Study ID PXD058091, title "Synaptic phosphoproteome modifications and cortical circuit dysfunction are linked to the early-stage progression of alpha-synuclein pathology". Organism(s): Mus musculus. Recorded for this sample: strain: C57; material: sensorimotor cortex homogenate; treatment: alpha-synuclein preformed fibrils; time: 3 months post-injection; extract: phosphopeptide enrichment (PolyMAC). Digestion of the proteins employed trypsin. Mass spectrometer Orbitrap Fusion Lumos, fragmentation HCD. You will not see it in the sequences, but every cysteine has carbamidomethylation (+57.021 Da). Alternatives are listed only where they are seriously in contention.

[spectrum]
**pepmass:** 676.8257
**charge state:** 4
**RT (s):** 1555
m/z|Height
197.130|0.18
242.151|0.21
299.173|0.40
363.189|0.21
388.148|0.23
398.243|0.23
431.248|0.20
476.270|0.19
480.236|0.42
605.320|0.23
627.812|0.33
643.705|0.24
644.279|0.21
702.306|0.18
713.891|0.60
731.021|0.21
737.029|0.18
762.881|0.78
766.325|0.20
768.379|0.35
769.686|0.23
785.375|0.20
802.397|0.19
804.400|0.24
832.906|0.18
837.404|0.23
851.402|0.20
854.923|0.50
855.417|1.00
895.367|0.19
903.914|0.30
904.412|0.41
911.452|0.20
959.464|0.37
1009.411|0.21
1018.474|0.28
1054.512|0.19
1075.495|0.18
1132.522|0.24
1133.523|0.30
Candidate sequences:
#1 AAVGVTGNDITT[+79.9663]PPNKEPPPS[+79.9663]PEKK [fairly confident, 90%]
Molecular formula: C111H184N30O44P2; Theoretical neutral mass: 2703.2558 Da; Mass error: +6.6 ppm; Backbone bonds with an ion: 7 of 24; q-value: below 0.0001; From protein: Microtubule-associated protein 4 (Map4, P27546); Organism: Mus musculus; Precursor neutral mass: 2703.274 Da
What each peak is:
242.15	b3
299.17	b4
388.15	internal TGND
398.24	b5
431.25	y8-H3PO4^2+
480.24	y8^2+
713.89	y13-H3PO4^2+
762.88	y13^2+
769.69	y20^3+
785.38	b9
804.40	y14-H3PO4^2+
854.92	y15-H3PO4^2+
855.42	y15-H3PO4^2+ M+1
903.91	y15^2+
904.41	y15^2+ M+1
959.46	y8
1054.51	y19-H3PO4^2+